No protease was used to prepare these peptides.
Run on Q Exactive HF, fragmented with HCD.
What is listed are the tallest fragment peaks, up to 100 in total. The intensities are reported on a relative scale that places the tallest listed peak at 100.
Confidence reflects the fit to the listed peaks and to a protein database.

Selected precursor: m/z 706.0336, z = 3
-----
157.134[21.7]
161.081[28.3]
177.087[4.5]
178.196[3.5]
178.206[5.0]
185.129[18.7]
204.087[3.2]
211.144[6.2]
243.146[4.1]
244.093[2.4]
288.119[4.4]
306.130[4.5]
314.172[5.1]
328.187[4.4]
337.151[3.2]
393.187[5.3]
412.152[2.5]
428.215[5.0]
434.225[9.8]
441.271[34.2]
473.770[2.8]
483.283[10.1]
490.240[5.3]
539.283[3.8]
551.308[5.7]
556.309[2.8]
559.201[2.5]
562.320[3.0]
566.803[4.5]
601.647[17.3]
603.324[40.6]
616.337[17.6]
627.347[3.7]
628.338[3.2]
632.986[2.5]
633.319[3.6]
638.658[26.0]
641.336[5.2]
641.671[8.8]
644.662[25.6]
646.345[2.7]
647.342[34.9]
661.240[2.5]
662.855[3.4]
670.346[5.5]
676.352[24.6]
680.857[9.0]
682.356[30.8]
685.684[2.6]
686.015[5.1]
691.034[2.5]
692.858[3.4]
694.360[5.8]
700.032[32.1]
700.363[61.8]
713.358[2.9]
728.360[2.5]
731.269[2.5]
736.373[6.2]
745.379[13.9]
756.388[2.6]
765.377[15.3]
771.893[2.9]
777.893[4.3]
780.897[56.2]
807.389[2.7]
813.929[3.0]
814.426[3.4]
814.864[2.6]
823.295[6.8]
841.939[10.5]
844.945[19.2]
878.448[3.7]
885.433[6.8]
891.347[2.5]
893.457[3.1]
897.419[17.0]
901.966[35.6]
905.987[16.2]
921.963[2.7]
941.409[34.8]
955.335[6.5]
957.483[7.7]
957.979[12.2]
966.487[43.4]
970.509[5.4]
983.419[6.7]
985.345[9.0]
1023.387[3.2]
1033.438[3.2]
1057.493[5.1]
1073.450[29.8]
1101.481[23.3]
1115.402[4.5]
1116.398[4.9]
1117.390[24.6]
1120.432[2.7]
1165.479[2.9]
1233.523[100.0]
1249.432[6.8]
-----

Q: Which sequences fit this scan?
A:
1) ALENKAEEVGEREVKKESA (0.99)

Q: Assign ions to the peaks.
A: 700.363: precursor-NH3^3, 780.897: y14^2, 966.487: y17^2, 901.966: y16^2, 700.032: precursor-H2O^3, 682.356: y18^3, 644.662: y17^3, 157.134: a2, 844.945: y15^2, 185.129: b2, 616.337: y11^2, 601.647: y16^3, 905.987: b16^2, 745.379: y13^2, 957.979: y17-NH3^2, 841.939: b15^2, 434.225: y4, 680.857: y12^2, 957.483: y17-H2O^2, 885.433: b8, 736.373: y13-H2O^2, 970.509: b17^2, 314.172: b3, 428.215: b4, 306.130: y3, 177.087: y2, 566.803: y10^2, 288.119: y3-H2O, 777.893: b14^2, 539.283: b5-NH3, 627.347: b6, 893.457: y16-NH3^2, 562.320: y5, 771.893: y14-H2O^2, 473.770: y8^2, 556.309: b5, 756.388: b7, 728.360: b13^2